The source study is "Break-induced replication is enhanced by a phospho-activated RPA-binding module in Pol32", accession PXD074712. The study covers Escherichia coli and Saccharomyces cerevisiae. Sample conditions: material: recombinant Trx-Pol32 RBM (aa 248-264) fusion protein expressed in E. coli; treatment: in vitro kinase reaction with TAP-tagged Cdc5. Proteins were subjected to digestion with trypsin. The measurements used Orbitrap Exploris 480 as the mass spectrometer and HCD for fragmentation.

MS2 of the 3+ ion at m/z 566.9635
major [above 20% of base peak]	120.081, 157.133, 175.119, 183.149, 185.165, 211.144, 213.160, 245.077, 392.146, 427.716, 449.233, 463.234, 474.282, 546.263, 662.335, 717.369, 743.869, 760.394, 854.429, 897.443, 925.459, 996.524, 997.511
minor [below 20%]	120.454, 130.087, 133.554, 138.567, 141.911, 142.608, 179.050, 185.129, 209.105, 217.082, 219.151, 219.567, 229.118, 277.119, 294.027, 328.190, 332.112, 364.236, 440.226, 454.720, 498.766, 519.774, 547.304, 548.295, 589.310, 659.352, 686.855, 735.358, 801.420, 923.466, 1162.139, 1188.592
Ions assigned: 120.08 [imm(F)]; 175.12 [y1]; 185.17 [a2]; 213.16 [b2]; 217.08 [int(DE-CO)]; 229.12 [int(LD)]; 245.08 [int(DE)]; 277.12 [int(EF)]; 328.19 [b3]; 392.15 [int(DEF)]; 440.23 [y8-H2O 2+]; 449.23 [y8 2+]; 498.77 [y9 2+]; 546.26 [y5]; 548.30 [y10 2+]; 659.35 [y6]; 735.36 [y13-NH3 2+]; 743.87 [y13 2+]; 760.39 [y7]; 897.44 [y8]; 996.52 [y9]
Assignment: VLDEFVVHTLGENAR
Estimated confidence: firm, 99%
PTMs: none
Elemental formula: C75H119N21O24
Calculated monoisotopic mass: 1697.8737 Da
Bonds covered: 9 of 14
From protein: Pyrimidine/purine nucleotide 5'-monophosphate nucleosidase (ppnN, P0ADS0)
Measured neutral mass: 1697.869 Da
Order taken from the database: V1-L2, E4-F5, G11-A14